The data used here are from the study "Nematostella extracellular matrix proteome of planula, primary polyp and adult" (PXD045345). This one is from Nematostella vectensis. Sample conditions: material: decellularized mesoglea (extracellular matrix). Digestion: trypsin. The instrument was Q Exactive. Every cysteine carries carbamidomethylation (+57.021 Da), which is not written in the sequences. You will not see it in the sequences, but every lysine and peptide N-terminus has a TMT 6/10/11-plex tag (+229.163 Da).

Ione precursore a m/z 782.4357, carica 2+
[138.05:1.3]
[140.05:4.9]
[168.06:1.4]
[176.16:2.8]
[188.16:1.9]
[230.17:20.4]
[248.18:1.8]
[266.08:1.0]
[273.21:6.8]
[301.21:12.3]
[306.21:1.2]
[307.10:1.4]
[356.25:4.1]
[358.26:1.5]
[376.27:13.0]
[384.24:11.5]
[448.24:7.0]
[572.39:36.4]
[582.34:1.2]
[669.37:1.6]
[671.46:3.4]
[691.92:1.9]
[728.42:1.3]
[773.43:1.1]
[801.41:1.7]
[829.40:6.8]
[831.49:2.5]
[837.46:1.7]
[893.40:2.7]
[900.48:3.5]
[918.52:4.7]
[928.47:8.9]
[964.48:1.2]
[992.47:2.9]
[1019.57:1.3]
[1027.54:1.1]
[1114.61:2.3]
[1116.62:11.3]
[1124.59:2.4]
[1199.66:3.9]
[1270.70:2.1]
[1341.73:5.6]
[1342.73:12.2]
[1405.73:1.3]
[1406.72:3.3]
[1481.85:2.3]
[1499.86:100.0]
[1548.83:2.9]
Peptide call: AM[+15.9949]PTSCVPVK
Match probability: 99%
Close rivals: nothing close
Modifications: oxidation on M2
Molecular formula: C62[13C]8H120N14[15N]2O19S2
Theoretical neutral mass: 1562.8566 Da
Matched intensity: 50%
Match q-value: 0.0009
Residues the ladder does not order: P8-V9
Annotation:
376.27,y1
572.39,y3
671.46,y4
831.49,y5
918.52,y6
1019.57,y7
1116.62,y8
301.21,b1
448.24,b2
893.40,b6
992.47,b7
358.26,y1-H2O
1199.66,y9-CH4SO
384.24,b2-CH4SO
582.34,b4-CH4SO
669.37,b5-CH4SO
829.40,b6-CH4SO
928.47,b7-CH4SO
1124.59,b9-CH4SO
273.21,a1
964.48,a7
773.43,p-H2O^2
230.17,tag ion